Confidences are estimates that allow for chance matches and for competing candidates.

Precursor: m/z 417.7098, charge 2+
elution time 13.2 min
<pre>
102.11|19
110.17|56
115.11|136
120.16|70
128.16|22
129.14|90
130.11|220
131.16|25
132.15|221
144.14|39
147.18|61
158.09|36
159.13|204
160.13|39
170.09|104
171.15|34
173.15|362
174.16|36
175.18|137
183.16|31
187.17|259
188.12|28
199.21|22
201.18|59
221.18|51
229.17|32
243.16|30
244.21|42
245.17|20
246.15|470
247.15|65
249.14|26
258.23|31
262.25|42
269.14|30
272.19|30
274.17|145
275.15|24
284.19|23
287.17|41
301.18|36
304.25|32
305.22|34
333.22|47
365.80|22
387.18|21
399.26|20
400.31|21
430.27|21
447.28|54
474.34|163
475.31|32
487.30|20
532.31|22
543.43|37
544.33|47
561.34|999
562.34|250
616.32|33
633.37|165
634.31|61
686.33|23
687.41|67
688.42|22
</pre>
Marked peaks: y1 at 175.18 | y2 at 304.25 | y4 at 474.34 | y5 at 561.34 | b2 at 274.17 | y1-NH3 at 158.09 | y2-NH3 at 287.17 | y3-H2O at 399.26 | y5-H2O at 543.43 | y5-NH3 at 544.33 | a2 at 246.15 | a3 at 333.22 | immonium W at 159.13 | y4+i at 475.31 | y5+i at 562.34
ID: SWSGLER (confidence 0.99)
PTMs: none | Elemental formula: C36H55N11O12 | Calculated monoisotopic mass: 833.4032 Da | Cleavages seen: 4 of 6 | From protein: Galactose-1-phosphate uridylyltransferase (Nmar_0538, A9A221) | Location: 299-305 | Species: Nitrosopumilus maritimus | Measured neutral mass: 833.405 Da | Order taken from the database: S1-W2, G4-L5

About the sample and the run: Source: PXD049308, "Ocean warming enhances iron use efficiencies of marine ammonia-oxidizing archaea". Species sampled: Nitrosopumilus maritimus SCM1. Recorded for this sample: strain: SCM1; material: whole cells; medium: trace metal clean medium with 1 mM ammonia. The protease used was trypsin. MS/MS acquired on Orbitrap Fusion. Fragment tolerance: 0.5 m/z.